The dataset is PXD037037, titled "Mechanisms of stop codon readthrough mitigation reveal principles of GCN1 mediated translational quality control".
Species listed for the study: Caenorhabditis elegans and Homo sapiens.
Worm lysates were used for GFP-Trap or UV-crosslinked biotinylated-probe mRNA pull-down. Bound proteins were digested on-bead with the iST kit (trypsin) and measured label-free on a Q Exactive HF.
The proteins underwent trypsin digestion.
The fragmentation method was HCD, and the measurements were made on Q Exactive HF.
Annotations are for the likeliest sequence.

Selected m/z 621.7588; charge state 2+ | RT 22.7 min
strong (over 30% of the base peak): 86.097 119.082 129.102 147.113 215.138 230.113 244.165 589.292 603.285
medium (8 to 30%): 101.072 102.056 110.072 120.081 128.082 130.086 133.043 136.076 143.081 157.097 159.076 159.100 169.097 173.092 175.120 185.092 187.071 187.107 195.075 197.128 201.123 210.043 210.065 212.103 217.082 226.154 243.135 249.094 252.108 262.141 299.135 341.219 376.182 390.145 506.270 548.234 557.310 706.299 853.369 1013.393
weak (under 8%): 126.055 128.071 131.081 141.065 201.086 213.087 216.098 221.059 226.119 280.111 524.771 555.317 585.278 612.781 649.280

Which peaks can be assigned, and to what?
147.113 y1+ +K; 262.141 y2+ +D; 376.182 y3+ +N; 548.234 y5+ +GD; 649.280 y6+ +T; 706.299 y7+ +G; 853.369 y8+ +F; 1013.393 y9+ +C(+57.02); 230.113 b2+ +TQ; 390.145 b3+ +C(+57.02); 129.102 y1-H2O+; 130.086 y1-NH3+; 212.103 b2-H2O+; 213.087 b2-NH3+; 216.098 internal-GTG; 101.072 Q immonium; 120.081 F immonium; 133.043 C(cam) immonium

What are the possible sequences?
TQC(+57.02)FGTGDNDK
P(correct): 99%